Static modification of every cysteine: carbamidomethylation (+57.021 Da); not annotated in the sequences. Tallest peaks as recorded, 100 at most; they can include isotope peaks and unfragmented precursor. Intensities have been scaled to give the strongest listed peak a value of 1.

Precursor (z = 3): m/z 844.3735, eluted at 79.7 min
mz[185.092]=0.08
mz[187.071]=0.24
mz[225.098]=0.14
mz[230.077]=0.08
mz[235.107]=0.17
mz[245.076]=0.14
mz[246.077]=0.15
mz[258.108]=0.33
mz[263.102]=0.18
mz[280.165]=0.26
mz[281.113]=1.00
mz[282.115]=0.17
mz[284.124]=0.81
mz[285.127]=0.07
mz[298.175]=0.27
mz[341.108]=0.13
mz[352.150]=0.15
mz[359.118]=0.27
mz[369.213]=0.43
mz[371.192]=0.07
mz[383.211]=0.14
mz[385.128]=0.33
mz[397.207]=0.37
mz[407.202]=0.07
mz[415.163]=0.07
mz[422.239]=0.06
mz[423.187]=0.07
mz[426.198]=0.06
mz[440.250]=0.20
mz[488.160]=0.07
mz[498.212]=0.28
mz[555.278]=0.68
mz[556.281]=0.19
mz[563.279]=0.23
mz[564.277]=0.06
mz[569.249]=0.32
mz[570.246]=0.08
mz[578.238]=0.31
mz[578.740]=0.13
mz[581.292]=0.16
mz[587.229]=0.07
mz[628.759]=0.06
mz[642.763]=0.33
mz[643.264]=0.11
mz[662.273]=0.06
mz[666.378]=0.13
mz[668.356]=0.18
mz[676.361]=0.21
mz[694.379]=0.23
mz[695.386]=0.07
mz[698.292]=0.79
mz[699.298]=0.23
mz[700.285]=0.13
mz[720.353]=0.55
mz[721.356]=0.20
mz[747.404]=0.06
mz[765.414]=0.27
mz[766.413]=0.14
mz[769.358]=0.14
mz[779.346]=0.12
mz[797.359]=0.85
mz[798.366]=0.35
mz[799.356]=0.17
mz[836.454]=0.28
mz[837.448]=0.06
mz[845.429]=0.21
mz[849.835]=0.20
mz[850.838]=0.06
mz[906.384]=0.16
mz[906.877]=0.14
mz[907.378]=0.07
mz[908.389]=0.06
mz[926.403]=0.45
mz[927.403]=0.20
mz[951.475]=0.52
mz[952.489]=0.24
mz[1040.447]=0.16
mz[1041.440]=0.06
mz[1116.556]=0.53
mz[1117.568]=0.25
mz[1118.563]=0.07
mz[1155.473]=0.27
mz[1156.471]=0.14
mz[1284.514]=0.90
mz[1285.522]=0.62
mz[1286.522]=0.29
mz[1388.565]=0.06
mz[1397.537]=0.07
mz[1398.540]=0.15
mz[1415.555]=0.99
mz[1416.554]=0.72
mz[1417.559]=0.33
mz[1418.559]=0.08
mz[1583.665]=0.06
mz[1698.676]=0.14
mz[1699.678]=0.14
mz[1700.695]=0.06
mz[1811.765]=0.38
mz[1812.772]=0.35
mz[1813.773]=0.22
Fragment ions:
* 281.113 = y2 +DF
* 352.150 = y3 +A
* 423.187 = y4 +A
* 720.353 = y7 +PSL
* 1116.556 = y11
* 225.098 = b2 +SH
* 385.128 = b3 +C
* 498.212 = b4 +I
* 569.249 = b5 +A
* 698.292 = b6 +E
* 797.359 = b7 +V
* 926.403 = b8 +E
* 1040.447 = b9 +N
* 1155.473 = b10 +D
* 578.238 = b10++
* 1284.514 = b11 +E
* 642.763 = b11++
* 1415.555 = b12 +M
* 1698.676 = b15 +PAD
* 849.835 = b15++
* 1811.765 = b16 +L
* 906.384 = b16++
* 263.102 = y2-H2O
* 779.346 = b7-H2O
* 1397.537 = b12-H2O
* 1398.540 = b12-NH3
* 185.092 = internal PS
* 187.071 = internal AD
* 230.077 = internal ND
* 245.076 = internal DE
* 258.108 = internal AAD
* 280.165 = internal LPS-H2O
* 284.124 = internal PAD
* 298.175 = internal LPS
* 341.108 = internal END-H2O
* 359.118 = internal END
* 369.213 = internal PSLA
* 371.192 = internal LAAD
* 397.207 = internal PADL
* 415.163 = internal MPAD
* 440.250 = internal PSLAA
* 488.160 = internal ENDE
* 555.278 = internal PSLAAD
* 581.292 = internal PADLPS
* 282.115 = y2 M+1
* 285.127 = internal PAD M+1
* 556.281 = internal PSLAAD M+1
* 570.246 = b5 M+1
* 578.740 = b10++ M+1
* 643.264 = b11++ M+1
* 699.298 = b6 M+1
* 721.356 = y7 M+1
* 798.366 = b7 M+1
* 927.403 = b8 M+1
* 1117.568 = y11 M+1
* 1118.563 = y11 M+2
* 1156.471 = b10 M+1
* 1285.522 = b11 M+1
* 1286.522 = b11 M+2
* 1416.554 = b12 M+1
* 1417.559 = b12 M+2
* 1418.559 = b12 M+3
* 1699.678 = b15 M+1
* 1700.695 = b15 M+2
* 1812.772 = b16 M+1
* 1813.773 = b16 M+2
Proposed sequence: SHCIAEVENDEMPADLPSLAADF - 99%
Modifications: only the fixed ones; Molecular formula: C107H163N27O40S2; Calculated monoisotopic mass: 2530.0992 Da; Precursor error: -0.2 ppm; Bond coverage: 16 of 22; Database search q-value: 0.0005; Observed mass: 2530.099 Da

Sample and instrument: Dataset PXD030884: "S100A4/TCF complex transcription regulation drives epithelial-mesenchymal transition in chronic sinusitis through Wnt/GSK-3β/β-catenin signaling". Sample species: Homo sapiens. Sample conditions: material: nasal mucosa tissue; clinical group: chronic rhinosinusitis. Digested with trypsin. The measurements used Q Exactive HF as the mass spectrometer and HCD for fragmentation.